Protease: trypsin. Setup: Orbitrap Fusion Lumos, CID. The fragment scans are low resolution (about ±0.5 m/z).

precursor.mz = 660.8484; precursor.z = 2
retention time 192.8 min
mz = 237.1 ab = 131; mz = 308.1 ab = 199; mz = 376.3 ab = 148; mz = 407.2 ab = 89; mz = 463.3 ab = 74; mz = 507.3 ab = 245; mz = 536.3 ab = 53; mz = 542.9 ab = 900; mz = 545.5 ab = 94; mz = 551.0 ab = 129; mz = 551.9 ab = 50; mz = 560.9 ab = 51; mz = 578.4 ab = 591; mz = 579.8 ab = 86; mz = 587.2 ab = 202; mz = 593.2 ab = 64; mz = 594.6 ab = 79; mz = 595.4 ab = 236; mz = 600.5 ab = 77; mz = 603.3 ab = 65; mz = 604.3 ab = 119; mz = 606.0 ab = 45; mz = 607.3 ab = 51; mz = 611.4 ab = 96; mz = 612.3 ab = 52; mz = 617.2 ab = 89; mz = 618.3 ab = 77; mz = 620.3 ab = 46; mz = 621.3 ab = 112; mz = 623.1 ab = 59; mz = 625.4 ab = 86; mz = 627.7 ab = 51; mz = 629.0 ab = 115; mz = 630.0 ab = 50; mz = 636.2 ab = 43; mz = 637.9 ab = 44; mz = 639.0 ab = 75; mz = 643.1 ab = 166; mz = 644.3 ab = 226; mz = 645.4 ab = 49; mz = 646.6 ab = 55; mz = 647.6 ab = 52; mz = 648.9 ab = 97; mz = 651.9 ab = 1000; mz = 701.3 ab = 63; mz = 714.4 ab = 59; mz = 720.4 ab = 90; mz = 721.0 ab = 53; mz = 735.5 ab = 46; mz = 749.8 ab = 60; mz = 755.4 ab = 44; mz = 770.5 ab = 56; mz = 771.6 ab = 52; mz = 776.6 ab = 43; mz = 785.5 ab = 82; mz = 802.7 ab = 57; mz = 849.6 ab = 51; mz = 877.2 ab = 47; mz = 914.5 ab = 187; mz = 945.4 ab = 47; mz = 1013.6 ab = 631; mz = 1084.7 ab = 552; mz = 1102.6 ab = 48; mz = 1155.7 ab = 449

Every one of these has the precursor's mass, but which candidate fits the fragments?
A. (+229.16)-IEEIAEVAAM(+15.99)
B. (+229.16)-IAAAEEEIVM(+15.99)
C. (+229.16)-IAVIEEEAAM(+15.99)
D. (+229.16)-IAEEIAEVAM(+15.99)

Option A.

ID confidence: secure
Interpreted peaks: y2 +AM(+15.99) (237.1) | y3 +A (308.1) | y4 +V (407.2) | y5 +E (536.3) | y6 +A (607.3) | y7 +I (720.4) | b4 (714.4) | b5 +A (785.5) | b6 +E (914.5) | b7 +V (1013.6) | b8 +A (1084.7) | b9 +A (1155.7) | p-H2O 2+ (651.9)